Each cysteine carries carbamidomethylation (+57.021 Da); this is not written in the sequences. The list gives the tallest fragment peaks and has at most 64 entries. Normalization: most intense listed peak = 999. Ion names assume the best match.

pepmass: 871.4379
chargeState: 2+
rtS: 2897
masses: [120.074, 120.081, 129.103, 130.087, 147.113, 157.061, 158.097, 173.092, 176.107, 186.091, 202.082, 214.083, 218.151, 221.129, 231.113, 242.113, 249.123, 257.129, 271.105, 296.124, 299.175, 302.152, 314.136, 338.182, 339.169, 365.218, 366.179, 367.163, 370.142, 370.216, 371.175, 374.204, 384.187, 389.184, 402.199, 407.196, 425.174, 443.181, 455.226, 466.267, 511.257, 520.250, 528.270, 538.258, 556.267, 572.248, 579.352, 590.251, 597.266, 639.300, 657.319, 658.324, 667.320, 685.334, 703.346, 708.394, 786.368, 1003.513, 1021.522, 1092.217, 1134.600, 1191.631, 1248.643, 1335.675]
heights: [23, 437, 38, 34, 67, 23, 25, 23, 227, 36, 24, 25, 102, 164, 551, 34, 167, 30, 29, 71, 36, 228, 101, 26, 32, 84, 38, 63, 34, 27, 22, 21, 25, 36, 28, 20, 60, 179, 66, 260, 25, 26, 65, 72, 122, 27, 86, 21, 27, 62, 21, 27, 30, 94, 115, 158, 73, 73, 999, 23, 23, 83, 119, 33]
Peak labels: immonium F at 120.081, y1-H2O at 129.103, y1-NH3 at 130.087, y1 at 147.113, int TA at 173.092, int SGG at 202.082, y2 at 218.151, a2 at 221.129, b2-H2O at 231.113, b2 at 249.123, int PTD-H2O at 296.124, b3-H2O at 302.152, int PTD at 314.136, y3 at 365.218, b4-H2O at 389.184, b4 at 407.196, int PTDE at 443.181, y4 at 466.267, y9++ at 511.257, y5 at 579.352, b7-H2O at 590.251, b8-H2O at 703.346, y6 at 708.394, y9-H2O at 1003.513, y9 at 1021.522, y10 at 1134.600, y11 at 1191.631, y12 at 1248.643, y13 at 1335.675
Peptide: FTASSGGLPTDEITFAK
Chance of being right: 0.99
Modified residues: none; Chemical formula: C78H120N18O27; Monoisotopic mass: 1740.8570 Da; Cleavages seen: 12 of 16; Protein: Steryl-sulfatase (STS, P08842); Residues: 104-120; Species: Homo sapiens; Precursor neutral mass: 1740.861 Da; Residues the ladder does not order: F1-T2, A3-S4, P9-D11

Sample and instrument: The biological source of the sample is Homo sapiens. Fragmentation was carried out by HCD.